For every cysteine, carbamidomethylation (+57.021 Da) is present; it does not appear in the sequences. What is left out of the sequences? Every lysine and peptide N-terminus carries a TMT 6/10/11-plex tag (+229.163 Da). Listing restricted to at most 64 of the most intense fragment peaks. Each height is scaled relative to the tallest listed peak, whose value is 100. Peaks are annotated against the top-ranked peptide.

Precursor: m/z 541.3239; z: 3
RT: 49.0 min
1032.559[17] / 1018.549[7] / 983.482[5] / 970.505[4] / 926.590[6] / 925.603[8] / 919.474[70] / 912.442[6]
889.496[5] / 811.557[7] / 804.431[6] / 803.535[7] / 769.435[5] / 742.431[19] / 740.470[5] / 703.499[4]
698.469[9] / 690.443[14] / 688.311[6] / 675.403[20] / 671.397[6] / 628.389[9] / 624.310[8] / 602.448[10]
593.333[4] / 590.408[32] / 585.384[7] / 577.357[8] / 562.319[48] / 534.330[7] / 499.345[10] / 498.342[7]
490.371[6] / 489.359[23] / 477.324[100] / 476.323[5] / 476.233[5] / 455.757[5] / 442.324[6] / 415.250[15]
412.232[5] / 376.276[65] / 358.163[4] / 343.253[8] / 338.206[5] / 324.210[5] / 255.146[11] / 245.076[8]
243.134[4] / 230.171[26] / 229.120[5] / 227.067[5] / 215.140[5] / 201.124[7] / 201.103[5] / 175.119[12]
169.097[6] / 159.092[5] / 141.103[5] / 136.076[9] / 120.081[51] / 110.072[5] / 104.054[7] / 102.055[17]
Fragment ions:
E immonium	102.06
F immonium	120.08
internal DL-CO	201.12
internal IT	215.14
internal ED-H2O	227.07
internal DL	229.12
whole tag	230.17
internal IE	243.13
internal ED	245.08
internal IED	358.16
y1+	376.28
b2+	415.25
y2+	477.32
a3+	534.33
b3+	562.32
y3+	590.41
b4+	675.40
y4+	703.50
b6+	919.47
b7+	1032.56
Hits:
* GQFIEDLITK (very strong, 99%)
Modifications: only the fixed ones | Organism: Rattus norvegicus | Measured neutral mass: 1620.950 Da | Stretches of unproven order: G1-Q2, E5-D6
Probably co-isolated: ILELIPR, 2+, precursor 541.86. Ions: y1+ 175.12, y4+ 498.34, b3+ 585.38, b4+ 698.47, y6+ 740.47

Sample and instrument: Material from Rattus norvegicus was analysed. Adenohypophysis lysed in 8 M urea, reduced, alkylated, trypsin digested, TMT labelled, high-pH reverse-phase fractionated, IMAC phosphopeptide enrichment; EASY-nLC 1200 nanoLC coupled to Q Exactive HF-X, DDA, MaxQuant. Experimental condition: material: adenohypophysis; multiplexed conditions: negative control and GnRH (gonadorelin) treated. Proteins were cut into peptides with trypsin. The spectra were recorded with HCD fragmentation.